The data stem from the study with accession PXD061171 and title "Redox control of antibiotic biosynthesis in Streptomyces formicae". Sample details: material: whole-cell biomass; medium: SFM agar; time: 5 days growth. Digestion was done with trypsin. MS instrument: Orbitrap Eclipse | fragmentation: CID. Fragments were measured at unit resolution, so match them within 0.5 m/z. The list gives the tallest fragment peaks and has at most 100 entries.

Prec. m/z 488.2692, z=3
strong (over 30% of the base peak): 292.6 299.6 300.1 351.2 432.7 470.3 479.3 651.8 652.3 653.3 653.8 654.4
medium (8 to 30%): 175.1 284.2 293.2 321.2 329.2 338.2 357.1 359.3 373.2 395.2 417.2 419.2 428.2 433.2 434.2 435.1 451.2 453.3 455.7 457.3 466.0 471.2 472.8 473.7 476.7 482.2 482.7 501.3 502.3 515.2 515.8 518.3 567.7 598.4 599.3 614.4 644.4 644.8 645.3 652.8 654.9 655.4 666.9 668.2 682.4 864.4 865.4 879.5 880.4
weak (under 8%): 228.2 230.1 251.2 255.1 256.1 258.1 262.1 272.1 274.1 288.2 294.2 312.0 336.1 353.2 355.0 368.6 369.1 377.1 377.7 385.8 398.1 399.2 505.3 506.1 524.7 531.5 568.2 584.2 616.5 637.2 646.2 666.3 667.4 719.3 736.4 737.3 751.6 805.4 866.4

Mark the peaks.
y5++ = 292.6 | y10++ = 515.2 | y3+ = 329.2 | b10++ = 644.8 | b6+ = 879.5 | y4+ = 428.2 | b7++ = 518.3 | b6+ isotope = 880.4 | y1+ = 175.1 | b2+ = 505.3 | y7++ = 385.8 | b9++ = 616.5 | y5+ = 584.2

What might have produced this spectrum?
(+304.21)-EATSADRVPGR (high)

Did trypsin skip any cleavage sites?
Yes: after R7 (1 in all).

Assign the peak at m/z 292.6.
That's y5++ at m/z 292.6, in other words the last 5 residues (RVPGR), charge 2+.

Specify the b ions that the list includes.
b2, b6, b7, b9 and b10.

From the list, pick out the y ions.
y1, y3, y4, y5, y7 and y10.